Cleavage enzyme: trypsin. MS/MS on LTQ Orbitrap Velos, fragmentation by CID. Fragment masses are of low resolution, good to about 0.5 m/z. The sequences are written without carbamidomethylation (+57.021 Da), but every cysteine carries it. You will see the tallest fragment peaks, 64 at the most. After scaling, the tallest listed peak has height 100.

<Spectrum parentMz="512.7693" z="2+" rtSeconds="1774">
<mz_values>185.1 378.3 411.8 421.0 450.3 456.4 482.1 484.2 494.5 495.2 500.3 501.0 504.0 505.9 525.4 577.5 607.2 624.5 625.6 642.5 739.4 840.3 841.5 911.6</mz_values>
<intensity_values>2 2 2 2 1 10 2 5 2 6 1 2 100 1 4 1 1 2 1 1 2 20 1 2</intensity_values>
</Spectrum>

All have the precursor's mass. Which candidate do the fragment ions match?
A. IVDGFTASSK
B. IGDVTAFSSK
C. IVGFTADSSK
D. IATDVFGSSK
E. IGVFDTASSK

Result: D, IATDVFGSSK.

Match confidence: 0.99
Labelled peaks: {"y4": 378.3, "y5 +F": 525.4, "y7 +DV": 739.4, "y8 +T": 840.3, "y9 2+ +A": 456.4, "b5": 500.3, "y8-H2O 2+": 411.8, "b5-H2O": 482.1, "parent-H2O 2+": 504.0, "y8 13C": 841.5}